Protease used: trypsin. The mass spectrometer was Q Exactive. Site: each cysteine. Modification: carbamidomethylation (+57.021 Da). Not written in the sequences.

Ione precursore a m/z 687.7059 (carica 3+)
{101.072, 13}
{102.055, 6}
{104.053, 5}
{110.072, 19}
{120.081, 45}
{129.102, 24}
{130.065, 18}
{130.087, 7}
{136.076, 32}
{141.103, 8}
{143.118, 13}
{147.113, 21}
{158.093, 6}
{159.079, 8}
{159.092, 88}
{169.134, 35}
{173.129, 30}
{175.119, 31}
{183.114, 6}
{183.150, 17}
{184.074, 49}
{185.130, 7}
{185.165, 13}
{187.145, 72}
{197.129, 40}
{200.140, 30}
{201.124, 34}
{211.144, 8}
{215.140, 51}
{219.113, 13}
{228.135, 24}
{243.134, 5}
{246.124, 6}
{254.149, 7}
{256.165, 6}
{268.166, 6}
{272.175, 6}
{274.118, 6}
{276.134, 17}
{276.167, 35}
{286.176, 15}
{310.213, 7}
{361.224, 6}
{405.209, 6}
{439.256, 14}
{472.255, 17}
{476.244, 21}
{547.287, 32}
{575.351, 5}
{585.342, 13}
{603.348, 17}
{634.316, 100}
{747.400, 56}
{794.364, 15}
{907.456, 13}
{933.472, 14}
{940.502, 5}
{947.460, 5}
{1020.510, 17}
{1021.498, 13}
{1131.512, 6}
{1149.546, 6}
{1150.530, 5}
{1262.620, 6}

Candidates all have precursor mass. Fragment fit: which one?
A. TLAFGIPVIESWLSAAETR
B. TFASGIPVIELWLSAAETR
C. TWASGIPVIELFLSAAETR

Selected: A, TLAFGIPVIESWLSAAETR.

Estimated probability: 99%
What each peak is: 102.06 (immonium E), 120.08 (immonium F), 158.09 (y1-NH3), 159.09 (immonium W), 173.13 (internal LS-CO), 175.12 (y1), 183.11 (internal LS-H2O), 183.15 (internal IP-CO), 185.13 (internal LA), 187.15 (a2), 197.13 (b2-H2O), 201.12 (internal LS), 211.14 (internal IP), 215.14 (b2), 219.11 (internal AF), 243.13 (internal IE), 246.12 (internal SW-CO), 268.17 (b3-H2O), 274.12 (internal SW), 276.13 (internal AFG), 276.17 (y2), 286.18 (b3), 310.21 (internal IPV), 405.21 (y3), 439.26 (internal PVIE), 472.26 (b5-H2O), 476.24 (y4), 547.29 (y5), 575.35 (a6), 585.34 (b6-H2O), 603.35 (b6), 634.32 (y6), 747.40 (y7), 933.47 (y8), 1020.51 (y9), 1149.55 (y10), 1262.62 (y11)